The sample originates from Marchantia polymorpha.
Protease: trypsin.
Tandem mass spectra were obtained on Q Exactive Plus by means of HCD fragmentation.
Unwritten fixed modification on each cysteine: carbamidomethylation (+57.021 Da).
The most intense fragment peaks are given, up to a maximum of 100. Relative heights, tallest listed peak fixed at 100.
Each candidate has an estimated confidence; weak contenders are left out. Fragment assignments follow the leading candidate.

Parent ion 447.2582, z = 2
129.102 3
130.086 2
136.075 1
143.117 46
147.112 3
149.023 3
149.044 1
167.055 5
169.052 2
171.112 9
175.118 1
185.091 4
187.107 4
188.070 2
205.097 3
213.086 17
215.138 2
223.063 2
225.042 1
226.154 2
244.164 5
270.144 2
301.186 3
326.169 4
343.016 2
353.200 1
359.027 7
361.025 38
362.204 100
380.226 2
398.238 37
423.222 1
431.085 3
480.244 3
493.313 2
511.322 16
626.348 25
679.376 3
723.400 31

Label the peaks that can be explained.
y1-H2O = 129.102, y1-NH3 = 130.086, a2 = 143.117, y1 = 147.112, b2 = 171.112, int. PD-CO = 185.091, int. PD = 213.086, y2-H2O = 226.154, y2 = 244.164, y3 = 301.186, int. LPD = 326.169, y7-H2O^2 = 353.200, y7^2 = 362.204, y4-H2O = 380.226, y4 = 398.238, int. PDIP = 423.222, int. PDIPG = 480.244, y5 = 511.322, y6 = 626.348, y7 = 723.400

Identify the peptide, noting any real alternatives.
GLPDIPGPK (high, 99%)

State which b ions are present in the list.
b2.

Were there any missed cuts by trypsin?
None.